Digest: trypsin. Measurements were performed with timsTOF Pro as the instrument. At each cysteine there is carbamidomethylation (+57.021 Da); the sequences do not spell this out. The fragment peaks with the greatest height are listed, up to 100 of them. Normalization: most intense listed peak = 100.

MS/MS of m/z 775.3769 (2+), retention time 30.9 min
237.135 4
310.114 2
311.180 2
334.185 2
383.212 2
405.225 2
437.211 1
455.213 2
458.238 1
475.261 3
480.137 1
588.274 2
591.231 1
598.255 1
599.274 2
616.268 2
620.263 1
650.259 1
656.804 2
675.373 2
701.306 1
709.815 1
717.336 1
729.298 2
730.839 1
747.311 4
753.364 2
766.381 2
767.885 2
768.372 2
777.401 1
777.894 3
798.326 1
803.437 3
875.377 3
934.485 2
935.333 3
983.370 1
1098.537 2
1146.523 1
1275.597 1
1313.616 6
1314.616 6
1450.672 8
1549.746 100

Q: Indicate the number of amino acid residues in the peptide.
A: The peptide is 14 residues long.

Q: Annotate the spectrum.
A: y5 = 475.261, y7 = 675.373, y8 = 803.437, y9 = 934.485, y12 = 1313.616, y13 = 1450.672, b2 = 237.135, b5 = 616.268, b6 = 747.311, b7 = 875.377, b10 = 1146.523, y5-NH3 = 458.238, y13-NH3++ = 717.336, b5-H2O = 598.255, b6-H2O = 729.298, a5 = 588.274, precursor = 1549.746, y12 isotope = 1314.616

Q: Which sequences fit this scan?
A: {"VHTDYMQTVAATGR": "99%"}

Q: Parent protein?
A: DNA polymerase I (polA, A0A1J7CBA3), residues 676 to 689.

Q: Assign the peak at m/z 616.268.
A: m/z 616.268: b5, the first 5 residues (VHTDY), charge 1+.

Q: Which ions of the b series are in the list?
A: b2, b5, b6, b7 and b10.

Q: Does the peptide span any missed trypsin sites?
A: No missed cleavages.